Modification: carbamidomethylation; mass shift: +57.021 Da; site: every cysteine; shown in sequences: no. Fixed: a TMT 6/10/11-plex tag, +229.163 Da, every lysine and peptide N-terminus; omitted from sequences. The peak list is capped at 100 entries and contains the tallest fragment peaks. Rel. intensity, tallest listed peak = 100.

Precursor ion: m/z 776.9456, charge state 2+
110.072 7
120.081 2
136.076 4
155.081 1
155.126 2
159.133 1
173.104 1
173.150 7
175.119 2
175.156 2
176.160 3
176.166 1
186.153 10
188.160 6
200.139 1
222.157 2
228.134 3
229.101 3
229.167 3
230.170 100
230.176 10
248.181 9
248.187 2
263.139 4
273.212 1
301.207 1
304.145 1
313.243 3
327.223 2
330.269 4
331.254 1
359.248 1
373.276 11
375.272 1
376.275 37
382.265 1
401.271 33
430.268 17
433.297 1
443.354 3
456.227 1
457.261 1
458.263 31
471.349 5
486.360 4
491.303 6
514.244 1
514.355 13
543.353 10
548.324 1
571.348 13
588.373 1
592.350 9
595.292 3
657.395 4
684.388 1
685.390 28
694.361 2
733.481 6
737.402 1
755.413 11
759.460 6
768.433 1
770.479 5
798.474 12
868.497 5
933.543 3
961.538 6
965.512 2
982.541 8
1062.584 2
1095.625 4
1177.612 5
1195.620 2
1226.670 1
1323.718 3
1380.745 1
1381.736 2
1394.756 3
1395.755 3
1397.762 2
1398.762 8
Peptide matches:
1. PMINLYTDK, secure, 99%
Mods: only the fixed ones
Share of listed intensity explained: 61%
Backbone bonds with an ion: 8 of 8
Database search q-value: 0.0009
Protein match: TATA-binding protein-associated factor 2N (TAF15, Q92804)
Location: 269-277
Neutral mass: 1551.877 Da
Residues the ladder does not order: none
Annotation: 136.08 -> immonium Y, 200.14 -> int IN-CO, 228.13 -> int IN, 230.17 -> whole tag, 327.22 -> b_1+, 359.25 -> y_1-NH3+, 376.28 -> y_1+, 430.27 -> a_2+, 458.26 -> b_2+, 491.30 -> y_2+, 543.35 -> a_3+, 571.35 -> b_3+, 592.35 -> y_3+, 657.40 -> a_4+, 685.39 -> b_4+, 737.40 -> y_4-H2O+, 755.41 -> y_4+, 768.43 -> p-NH3++, 770.48 -> a_5+, 798.47 -> b_5+, 868.50 -> y_5+, 933.54 -> a_6+, 961.54 -> b_6+, 965.51 -> y_6-NH3+, 982.54 -> y_6+, 1062.58 -> b_7+, 1095.63 -> y_7+, 1177.61 -> b_8+, 1226.67 -> y_8+

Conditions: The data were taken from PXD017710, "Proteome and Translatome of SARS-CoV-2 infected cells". Derived from Homo sapiens. Conditions of this sample: run type: fraction series; material: cells; fraction: 6. Enzyme used for proteolysis: trypsin. The instrument in this experiment was Q Exactive HF; ions were fragmented by HCD.